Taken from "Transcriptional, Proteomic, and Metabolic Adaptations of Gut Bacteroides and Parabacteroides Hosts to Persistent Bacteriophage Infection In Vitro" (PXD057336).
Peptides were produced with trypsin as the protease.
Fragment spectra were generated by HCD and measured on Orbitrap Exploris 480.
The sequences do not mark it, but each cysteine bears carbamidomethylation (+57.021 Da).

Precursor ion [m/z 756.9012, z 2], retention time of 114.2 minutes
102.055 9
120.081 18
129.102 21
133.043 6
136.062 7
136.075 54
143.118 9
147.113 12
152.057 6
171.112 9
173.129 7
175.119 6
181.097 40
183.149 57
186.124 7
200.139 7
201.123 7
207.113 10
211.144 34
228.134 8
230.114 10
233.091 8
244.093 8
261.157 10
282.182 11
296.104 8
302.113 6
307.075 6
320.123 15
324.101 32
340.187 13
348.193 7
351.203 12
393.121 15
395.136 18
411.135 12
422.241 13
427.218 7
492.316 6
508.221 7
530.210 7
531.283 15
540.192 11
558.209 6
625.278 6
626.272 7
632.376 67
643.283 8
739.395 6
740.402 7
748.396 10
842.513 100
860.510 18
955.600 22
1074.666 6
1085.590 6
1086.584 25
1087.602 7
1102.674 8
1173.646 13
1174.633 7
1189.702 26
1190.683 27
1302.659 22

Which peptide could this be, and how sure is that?
1. YCSFLPIPIAFGK	0.99

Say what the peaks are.
immonium F = 120.081, y1-H2O = 129.102, immonium C(cam) = 133.043, immonium Y = 136.075, y1 = 147.113, int(LP-CO) = 183.149, y2-H2O = 186.124, int(LP) = 211.144, int(PIA) = 282.182, a2 = 296.104, b2 = 324.101, int(SFL) = 348.193, y3 = 351.203, b3-H2O = 393.121, b3 = 411.135, y4 = 422.241, int(PIPIA) = 492.316, int(CSFL) = 508.221, a4 = 530.210, b4-H2O = 540.192, b4 = 558.209, y6 = 632.376, precursor-NH3 2+ = 748.396, y8 = 842.513, y9 = 955.600, y10 = 1102.674, y11 = 1189.702

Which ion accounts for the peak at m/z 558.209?
Assignment for m/z 558.209: b4, i.e. the first 4 residues (YCSF), charge 1+.

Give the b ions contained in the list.
b2, b3 and b4.

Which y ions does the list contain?
y1, y3, y4, y6, y8, y9, y10 and y11.

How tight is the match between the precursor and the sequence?
Computed m/z 756.8996, giving +2.1 ppm error.